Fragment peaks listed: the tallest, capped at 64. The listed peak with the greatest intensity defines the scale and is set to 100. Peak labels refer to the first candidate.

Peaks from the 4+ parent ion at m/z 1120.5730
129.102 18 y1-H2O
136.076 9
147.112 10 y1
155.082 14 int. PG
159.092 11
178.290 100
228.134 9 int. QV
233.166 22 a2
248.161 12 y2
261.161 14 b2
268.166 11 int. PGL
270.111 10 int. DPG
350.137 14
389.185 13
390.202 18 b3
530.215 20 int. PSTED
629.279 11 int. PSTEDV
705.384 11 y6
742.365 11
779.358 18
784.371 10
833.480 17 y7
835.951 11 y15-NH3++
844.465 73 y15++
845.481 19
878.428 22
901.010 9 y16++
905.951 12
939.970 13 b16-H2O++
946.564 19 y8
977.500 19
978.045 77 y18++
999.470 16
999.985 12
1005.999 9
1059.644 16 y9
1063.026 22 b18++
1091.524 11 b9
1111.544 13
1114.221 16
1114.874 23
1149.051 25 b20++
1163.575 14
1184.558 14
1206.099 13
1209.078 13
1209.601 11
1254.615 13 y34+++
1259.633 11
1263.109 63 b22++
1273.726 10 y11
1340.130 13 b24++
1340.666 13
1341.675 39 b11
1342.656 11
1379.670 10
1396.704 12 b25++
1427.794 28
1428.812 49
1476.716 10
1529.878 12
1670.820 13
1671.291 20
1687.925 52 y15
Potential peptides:
  FLELSKEDELHPELESLDGDLDPGLPSTEDVILKTEQVTK | good
PTMs: none
Molecular formula: C197H316N46O72
Monoisotopic mass: 4478.2480 Da
Error: +3.3 ppm
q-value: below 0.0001
Protein match: ARF GTPase-activating protein GIT1 (Git1, Q68FF6)
Protein's organism: Mus musculus
Observed mass: 4478.263 Da
Order not fixed by the main ion series: F1-L2, L4-K6, E7-E9, L10-H11, P12-D18, G19-D20, L21-D22, P23-G24, P26-E29, D30-V31, T35-V38

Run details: The sample analysed here came from Mus musculus. Sample conditions: material: chromatoid body from testis; genotype: control (Smg6 floxed, Ngn3-Cre negative); extract: DDX4 immunoprecipitation (chromatoid body isolation). Cleaved with trypsin. MS/MS on LTQ Orbitrap Elite, fragmentation by HCD.